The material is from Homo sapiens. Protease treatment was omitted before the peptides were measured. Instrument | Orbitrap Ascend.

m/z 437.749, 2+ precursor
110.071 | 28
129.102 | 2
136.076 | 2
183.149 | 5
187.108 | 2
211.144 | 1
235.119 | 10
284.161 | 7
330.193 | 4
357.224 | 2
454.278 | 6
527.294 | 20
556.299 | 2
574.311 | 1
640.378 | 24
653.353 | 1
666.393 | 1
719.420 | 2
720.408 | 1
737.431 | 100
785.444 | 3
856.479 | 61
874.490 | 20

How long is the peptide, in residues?
A total of 8 residues.

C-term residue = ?
Alanine, i.e. A.

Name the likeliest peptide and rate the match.
HPLSRPPA [very strong]

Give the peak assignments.
- y2, 187.108
- y3, 284.161
- y5, 527.294
- y6, 640.378
- y7, 737.431
- b2, 235.119
- b7, 785.444
- y7-H2O, 719.420
- y7-NH3, 720.408
- b3-H2O, 330.193
- b5-NH3, 574.311
- p, 874.490
- int PL-CO, 183.149
- int PL, 211.144
- int LSR, 357.224
- int PLSR, 454.278
- imm. H, 110.071

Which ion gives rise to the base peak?
The signal at m/z 737.431 is annotated y7: the last 7 residues (PLSRPPA), charge 1+.

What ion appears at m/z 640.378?
m/z 640.378 represents y6, namely the last 6 residues (LSRPPA), charge 1+.

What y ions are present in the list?
y2, y3, y5, y6 and y7.